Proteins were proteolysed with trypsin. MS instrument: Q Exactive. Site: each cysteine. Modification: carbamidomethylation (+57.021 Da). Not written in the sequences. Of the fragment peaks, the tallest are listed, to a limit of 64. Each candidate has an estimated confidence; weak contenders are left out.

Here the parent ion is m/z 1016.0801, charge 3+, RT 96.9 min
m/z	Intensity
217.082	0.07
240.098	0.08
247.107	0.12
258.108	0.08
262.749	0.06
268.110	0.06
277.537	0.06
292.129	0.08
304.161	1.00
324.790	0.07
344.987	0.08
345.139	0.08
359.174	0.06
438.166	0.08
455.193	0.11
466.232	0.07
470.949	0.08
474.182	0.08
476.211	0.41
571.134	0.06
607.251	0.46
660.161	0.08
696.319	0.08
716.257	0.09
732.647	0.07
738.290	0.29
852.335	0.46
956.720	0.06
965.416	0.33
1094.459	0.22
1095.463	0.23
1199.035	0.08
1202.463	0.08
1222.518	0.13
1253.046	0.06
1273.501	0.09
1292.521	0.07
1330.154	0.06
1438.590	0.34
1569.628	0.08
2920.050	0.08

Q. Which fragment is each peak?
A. 304.161 -> y2 +ER | 476.211 -> y4 +GD | 607.251 -> y5 +M | 738.290 -> y6 +M | 852.335 -> y7 +N | 965.416 -> y8 +L | 1094.459 -> y9 +E | 1222.518 -> y10 +Q | 1438.590 -> y12 +SE | 1569.628 -> y13 +M | 292.129 -> b2 +QY | 455.193 -> b3 +Y | 438.166 -> b3-17 | 716.257 -> b5-17 | 1202.463 -> b10-18 | 1273.501 -> b11-18 | 217.082 -> SE internal | 240.098 -> EQ-18 internal | 258.108 -> EQ internal | 345.139 -> SEQ internal | 359.174 -> LNM internal | 474.182 -> SEQE internal | 1095.463 -> y9+i

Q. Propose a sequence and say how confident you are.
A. QYYYDASEAEAWMSEQELNMMGDER
Estimated confidence: 0.99